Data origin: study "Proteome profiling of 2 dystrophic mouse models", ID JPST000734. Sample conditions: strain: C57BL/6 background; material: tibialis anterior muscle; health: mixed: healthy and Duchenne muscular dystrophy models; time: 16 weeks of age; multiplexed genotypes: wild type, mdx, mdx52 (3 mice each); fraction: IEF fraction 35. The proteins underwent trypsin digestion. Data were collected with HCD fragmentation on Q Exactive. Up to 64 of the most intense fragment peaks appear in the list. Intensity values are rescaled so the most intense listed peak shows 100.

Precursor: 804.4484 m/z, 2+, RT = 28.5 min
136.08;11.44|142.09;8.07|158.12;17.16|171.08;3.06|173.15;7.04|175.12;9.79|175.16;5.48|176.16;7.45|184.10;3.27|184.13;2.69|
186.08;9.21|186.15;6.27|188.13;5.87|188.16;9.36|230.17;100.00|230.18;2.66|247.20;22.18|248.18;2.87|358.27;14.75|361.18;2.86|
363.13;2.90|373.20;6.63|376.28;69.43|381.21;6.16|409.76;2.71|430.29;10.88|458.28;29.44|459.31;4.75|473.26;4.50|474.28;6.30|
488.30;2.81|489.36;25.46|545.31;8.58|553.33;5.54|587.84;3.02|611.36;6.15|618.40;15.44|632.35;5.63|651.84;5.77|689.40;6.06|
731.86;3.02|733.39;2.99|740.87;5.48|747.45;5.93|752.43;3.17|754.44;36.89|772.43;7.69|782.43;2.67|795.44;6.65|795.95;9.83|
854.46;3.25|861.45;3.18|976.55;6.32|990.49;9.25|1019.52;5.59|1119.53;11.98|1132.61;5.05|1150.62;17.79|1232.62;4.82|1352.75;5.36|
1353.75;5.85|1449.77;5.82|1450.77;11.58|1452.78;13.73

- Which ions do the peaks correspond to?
  cleaved tag	230.17
y1-H2O	358.27
y1	376.28
a1	430.29
b1	458.28
y2	489.36
b2	545.31
y3	618.40
b3	632.35
b4	733.39
y4	747.45
parent-H2O²⁺	795.44
parent-H2O²⁺ 13C	795.95
b5	861.45
y6	976.55
b6	990.49
b7	1119.53
y8-H2O	1132.61
y8	1150.62
b8	1232.62

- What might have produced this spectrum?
  [+229.1629]-K[+100.0160]SSTQEEIK[+229.1629]
Confidence: probable, 90%
Other candidates: none found

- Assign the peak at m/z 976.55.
  The peak at m/z 976.55 is assigned to y6, which represents the last 6 residues (TQEEIK), charge 1+.

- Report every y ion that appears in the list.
  y1, y2, y3, y4, y6 and y8.